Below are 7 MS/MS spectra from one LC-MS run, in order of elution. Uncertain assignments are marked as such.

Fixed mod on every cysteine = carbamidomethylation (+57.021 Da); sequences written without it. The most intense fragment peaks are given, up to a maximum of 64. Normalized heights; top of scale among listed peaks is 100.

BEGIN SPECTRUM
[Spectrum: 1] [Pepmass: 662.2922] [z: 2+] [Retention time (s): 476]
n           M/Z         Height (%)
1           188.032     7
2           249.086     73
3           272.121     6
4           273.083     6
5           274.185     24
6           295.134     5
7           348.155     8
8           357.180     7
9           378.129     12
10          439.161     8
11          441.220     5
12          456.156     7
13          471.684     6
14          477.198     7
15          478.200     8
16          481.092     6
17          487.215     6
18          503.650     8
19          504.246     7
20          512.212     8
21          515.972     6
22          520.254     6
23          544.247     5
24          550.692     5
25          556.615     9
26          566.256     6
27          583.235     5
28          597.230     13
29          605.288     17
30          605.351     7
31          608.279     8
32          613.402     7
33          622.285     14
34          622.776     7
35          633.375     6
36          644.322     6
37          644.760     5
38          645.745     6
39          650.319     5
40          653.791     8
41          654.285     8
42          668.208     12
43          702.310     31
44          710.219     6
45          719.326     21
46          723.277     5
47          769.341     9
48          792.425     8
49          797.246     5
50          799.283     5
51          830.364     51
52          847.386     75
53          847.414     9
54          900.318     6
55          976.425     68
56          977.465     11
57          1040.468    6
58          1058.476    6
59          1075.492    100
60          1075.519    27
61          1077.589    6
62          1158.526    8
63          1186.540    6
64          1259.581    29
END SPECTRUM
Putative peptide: TM(ox)VEQNTDDVR
Chance of being right: 99%
Peak annotations: y9 at 1075.492, y7 at 847.386, b2 at 249.086, y8 at 976.425, y7-NH3 at 830.364, y2 at 274.185, y6 at 719.326, y5 at 605.288, y10-CH4SO at 1158.526, b3 at 348.155, b4 at 477.198, y4-NH3 at 487.215, y9-NH3 at 1058.476

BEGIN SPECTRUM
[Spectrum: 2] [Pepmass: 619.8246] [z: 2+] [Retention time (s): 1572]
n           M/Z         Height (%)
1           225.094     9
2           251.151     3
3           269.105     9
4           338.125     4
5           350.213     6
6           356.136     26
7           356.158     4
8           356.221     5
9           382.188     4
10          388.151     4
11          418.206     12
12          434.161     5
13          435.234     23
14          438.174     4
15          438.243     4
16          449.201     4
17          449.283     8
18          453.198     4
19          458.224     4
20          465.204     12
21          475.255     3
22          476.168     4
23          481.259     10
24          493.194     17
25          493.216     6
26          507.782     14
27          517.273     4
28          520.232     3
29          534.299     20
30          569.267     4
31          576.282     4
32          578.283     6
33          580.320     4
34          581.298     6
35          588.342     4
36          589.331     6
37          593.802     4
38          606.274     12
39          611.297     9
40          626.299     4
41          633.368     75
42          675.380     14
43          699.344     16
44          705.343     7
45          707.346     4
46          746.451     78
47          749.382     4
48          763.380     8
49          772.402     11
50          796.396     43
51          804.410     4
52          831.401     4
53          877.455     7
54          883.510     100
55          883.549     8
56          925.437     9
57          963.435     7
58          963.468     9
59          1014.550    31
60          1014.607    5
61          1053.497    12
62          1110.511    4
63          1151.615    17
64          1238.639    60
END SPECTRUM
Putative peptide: SHMHIVVPYR
Chance of being right: 99%
Peak annotations: y7 at 883.510, y6 at 746.451, y5 at 633.368, precursor at 1238.639, y8 at 1014.550, b3 at 356.136, y3 at 435.234, y4 at 534.299, b4 at 493.194, y9 at 1151.615, y8++ at 507.782, b5 at 606.274, y3-NH3 at 418.206, MHIV internal at 481.259, b2 at 225.094, HM internal at 269.105, HIVV internal at 449.283, b6 at 705.343, a5 at 578.283, MHI internal at 382.188, b7 at 804.410, y4-NH3 at 517.273, b3-H2O at 338.125
Further peaks fit a co-eluting peptide: SPQEPPYTYR, charge 2, m/z 619.29; its peaks: y5 at 699.344, y6 at 796.396, y7 at 925.437, y8 at 1053.497

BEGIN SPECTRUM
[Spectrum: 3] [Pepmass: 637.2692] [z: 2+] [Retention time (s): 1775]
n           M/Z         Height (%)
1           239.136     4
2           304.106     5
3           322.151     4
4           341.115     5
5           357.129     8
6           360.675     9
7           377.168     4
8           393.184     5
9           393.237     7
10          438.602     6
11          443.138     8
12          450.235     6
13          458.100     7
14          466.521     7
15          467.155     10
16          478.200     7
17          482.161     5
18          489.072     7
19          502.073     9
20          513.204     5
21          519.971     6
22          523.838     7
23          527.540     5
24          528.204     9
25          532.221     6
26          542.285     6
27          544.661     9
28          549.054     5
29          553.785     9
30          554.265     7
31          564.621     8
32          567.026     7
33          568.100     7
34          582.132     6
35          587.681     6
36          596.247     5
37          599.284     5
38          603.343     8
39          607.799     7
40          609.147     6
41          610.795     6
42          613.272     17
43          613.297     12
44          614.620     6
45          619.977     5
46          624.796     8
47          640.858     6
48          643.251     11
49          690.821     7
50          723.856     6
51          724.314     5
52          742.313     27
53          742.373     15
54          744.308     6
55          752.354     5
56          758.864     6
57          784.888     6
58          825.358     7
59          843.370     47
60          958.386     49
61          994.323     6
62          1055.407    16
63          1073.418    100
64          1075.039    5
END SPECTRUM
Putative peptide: SIDDTEYGSMR
Chance of being right: 99%
Peak annotations: y9 at 1073.418, y8 at 958.386, y6 at 742.313, y5 at 613.272, y9-H2O at 1055.407, b6-H2O at 643.251, y9-H2O++ at 528.204, y7-H2O at 825.358, b5 at 532.221, y3 at 393.184, y5-NH3 at 596.247

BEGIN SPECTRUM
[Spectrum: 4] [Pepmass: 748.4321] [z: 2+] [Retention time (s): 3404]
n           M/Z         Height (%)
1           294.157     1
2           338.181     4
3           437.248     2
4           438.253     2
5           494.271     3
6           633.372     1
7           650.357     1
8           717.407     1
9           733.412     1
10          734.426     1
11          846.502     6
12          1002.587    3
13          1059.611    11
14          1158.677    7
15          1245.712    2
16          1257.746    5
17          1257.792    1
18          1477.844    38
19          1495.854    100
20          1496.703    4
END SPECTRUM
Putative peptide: HTVVGGVLTLTSVGR
Chance of being right: 90%
Peak annotations: precursor at 1495.854, y11 at 1059.611, y12 at 1158.677, y8 at 846.502, y13 at 1257.746, b3 at 338.181, b5 at 494.271, y10 at 1002.587, b4 at 437.248, b7 at 650.357, y7 at 733.412

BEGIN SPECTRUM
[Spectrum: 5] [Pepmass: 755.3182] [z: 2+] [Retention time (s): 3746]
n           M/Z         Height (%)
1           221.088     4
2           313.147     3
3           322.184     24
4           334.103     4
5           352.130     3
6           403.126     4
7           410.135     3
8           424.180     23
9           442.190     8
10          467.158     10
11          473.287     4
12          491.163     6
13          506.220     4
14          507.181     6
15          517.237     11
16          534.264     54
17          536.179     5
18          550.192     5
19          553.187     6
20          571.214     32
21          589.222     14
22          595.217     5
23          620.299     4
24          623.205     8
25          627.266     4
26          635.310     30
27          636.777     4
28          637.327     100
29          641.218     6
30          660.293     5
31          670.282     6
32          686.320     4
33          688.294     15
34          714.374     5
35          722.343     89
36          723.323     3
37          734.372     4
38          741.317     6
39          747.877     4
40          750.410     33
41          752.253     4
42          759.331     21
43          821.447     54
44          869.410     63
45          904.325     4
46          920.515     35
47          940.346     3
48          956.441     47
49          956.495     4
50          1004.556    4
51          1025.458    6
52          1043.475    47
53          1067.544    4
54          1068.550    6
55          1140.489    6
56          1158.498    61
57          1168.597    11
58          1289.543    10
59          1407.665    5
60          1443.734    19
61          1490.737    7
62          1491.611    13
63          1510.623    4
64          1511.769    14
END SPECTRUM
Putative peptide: GYMDSSFSTPDFR
Chance of being right: 99%
Peak annotations: y6 at 722.343, y7 at 869.410, y10 at 1158.498, y4 at 534.264, y8 at 956.441, y9 at 1043.475, y5 at 635.310, y2 at 322.184, y4-NH3 at 517.237, y11 at 1289.543, b4 at 467.158, b6-H2O at 623.205, y9-H2O at 1025.458, b6 at 641.218, y10-H2O at 1140.489, b5-H2O at 536.179, MDS internal at 334.103, b2 at 221.088, YMD internal at 410.135, b3 at 352.130

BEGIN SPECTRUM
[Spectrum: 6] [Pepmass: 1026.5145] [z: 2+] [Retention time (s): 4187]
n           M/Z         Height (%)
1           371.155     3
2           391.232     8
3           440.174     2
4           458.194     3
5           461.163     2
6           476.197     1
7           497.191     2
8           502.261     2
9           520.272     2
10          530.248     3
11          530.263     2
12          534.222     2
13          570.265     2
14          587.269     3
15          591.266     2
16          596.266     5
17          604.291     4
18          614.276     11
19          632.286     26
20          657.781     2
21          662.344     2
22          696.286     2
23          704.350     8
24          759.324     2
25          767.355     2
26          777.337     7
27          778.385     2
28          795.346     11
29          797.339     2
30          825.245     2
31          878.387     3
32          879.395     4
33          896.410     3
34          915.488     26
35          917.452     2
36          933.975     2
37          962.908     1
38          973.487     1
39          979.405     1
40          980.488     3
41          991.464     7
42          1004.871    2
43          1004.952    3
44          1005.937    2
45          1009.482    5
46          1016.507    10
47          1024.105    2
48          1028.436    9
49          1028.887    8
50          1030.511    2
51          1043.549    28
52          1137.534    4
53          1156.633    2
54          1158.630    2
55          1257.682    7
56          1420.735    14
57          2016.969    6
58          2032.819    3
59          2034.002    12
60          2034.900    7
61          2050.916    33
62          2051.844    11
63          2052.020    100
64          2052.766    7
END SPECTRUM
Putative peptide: GETTSGVYTIQPINAEPFK
Chance of being right: 90%
Peak annotations: precursor at 2052.020, y9 at 1043.549, y8 at 915.488, b7 at 632.286, y12 at 1420.735, b7-H2O at 614.276, b8 at 795.346, y3 at 391.232, y11 at 1257.682, b10-H2O at 991.464, b8-H2O at 777.337, b10 at 1009.482, b11 at 1137.534, a7 at 604.291, b9-H2O M+1 at 879.395, b9-H2O at 878.387, b4-H2O at 371.155, b9 at 896.410, a8 at 767.355, y10 at 1156.633, y4 at 520.272, y4-H2O at 502.261, b5 at 476.197

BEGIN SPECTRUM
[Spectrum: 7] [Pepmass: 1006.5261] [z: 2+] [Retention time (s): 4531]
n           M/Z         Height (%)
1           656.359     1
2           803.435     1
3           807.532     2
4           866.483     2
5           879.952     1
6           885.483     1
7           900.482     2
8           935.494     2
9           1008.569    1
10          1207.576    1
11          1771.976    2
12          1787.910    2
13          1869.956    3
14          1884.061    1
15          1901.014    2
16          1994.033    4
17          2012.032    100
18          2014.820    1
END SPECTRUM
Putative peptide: AAIGTELFDEVHQNVLGAK
Chance of being right: 60%
Peak annotations: precursor at 2012.032, y17 at 1869.956, y17++ at 935.494, y8 at 866.483, b7 at 656.359, b8 at 803.435

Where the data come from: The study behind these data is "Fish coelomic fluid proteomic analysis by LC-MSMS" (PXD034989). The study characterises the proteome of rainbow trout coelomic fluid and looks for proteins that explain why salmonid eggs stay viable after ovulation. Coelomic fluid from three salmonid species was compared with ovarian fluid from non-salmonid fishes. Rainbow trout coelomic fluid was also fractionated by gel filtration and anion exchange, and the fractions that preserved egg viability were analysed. Digestion of the proteins employed trypsin. Measured on timsTOF Pro.